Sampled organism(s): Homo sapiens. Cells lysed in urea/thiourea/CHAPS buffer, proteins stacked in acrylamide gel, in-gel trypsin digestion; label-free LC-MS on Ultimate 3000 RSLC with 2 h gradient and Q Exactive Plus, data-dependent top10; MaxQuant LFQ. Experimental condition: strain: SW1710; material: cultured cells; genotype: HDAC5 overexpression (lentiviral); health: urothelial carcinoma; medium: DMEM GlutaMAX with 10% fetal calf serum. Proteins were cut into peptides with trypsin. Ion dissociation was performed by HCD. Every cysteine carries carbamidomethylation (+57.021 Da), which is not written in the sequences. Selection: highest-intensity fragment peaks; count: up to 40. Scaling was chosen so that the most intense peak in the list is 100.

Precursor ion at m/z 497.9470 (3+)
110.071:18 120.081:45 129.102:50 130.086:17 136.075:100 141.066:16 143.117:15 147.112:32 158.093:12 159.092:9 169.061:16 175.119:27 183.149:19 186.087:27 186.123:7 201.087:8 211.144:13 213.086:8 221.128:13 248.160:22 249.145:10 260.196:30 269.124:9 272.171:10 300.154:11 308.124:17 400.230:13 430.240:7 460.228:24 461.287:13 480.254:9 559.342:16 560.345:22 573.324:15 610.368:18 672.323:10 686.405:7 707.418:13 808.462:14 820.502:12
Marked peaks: {"175.119": "y1", "400.230": "y3", "249.145": "y4(2+)", "610.368": "y5", "820.502": "y7", "186.123": "b2", "158.093": "y1-NH3", "480.254": "y4-NH3"}
Best match: GKDGSNLPILPPQR
How sure: probable, 90%
Theoretical neutral mass: 1490.8205 Da; Precursor error: -0.9 ppm; Cleavages seen: 6 of 13; Protein's organism: Homo sapiens; Residues whose order the peaks leave open: G1-K2, D3-L7, P8-I9, P12-Q13